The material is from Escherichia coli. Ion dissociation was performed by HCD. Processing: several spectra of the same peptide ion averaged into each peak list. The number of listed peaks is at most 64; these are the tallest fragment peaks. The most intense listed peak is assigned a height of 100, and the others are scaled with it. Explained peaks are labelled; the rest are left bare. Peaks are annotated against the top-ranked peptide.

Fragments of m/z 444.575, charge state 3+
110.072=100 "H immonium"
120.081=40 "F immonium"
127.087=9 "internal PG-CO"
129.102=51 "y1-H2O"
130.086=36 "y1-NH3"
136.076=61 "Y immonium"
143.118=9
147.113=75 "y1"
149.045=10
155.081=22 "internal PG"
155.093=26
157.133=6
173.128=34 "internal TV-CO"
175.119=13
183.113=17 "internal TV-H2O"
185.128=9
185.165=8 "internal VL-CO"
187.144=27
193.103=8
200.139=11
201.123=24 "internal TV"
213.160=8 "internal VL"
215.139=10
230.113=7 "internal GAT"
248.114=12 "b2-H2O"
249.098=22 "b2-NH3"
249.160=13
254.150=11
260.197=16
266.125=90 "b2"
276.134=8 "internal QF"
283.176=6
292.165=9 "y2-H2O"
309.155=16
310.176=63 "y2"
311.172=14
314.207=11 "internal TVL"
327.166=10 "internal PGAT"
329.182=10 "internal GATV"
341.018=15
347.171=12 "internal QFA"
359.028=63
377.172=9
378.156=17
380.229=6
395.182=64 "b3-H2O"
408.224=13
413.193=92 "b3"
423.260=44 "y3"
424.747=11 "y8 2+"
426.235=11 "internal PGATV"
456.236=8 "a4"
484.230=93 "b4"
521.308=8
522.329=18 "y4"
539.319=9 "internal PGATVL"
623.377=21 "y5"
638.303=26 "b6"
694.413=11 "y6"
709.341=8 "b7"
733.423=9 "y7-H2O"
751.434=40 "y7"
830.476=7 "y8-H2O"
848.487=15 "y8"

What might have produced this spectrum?
- HQFAPGATVLYK	99%